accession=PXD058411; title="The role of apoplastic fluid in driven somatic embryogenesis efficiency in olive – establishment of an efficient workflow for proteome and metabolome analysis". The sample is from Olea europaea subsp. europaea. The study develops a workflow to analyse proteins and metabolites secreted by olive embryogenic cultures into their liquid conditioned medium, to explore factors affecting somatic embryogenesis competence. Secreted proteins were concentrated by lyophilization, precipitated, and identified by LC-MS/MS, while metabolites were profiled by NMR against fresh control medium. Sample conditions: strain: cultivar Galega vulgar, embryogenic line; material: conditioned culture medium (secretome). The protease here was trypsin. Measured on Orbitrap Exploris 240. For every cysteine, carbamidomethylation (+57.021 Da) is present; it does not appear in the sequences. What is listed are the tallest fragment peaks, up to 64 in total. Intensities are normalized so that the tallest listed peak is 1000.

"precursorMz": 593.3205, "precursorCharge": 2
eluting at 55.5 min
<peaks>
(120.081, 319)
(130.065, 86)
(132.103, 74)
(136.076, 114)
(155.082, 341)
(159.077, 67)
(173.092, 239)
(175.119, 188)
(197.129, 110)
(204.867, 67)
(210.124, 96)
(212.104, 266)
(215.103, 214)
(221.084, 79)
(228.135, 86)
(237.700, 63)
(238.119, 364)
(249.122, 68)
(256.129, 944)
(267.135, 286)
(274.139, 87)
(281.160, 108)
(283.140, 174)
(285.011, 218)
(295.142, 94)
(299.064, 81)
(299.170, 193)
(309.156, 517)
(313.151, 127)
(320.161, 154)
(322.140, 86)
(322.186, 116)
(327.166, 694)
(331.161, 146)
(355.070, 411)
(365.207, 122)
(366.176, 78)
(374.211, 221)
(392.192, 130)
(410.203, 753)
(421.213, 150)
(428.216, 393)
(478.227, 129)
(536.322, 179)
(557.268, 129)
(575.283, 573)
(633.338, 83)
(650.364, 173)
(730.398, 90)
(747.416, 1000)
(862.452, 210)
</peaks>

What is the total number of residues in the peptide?
Peptide length = 10 residues.

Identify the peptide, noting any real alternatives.
1. [Gln->pyro-Glu]-QIVDPNTLFR	near certain, 99%

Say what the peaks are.
y6	747.416
immonium F	120.081
y6++	374.211
y7	862.452
y1	175.119
y4	536.322
y5	650.364
b4-H2O	421.213
PNT internal	313.151
y6-H2O++	365.207
y2	322.186
a2	197.129
PNT-H2O internal	295.142
y6-NH3	730.398
y5-NH3	633.338

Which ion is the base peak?
The ion y6 accounts for m/z 747.416: the last 6 residues (PNTLFR), charge 1+.

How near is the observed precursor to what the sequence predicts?
With a calculated m/z of 593.3168, the error comes to +6.3 ppm.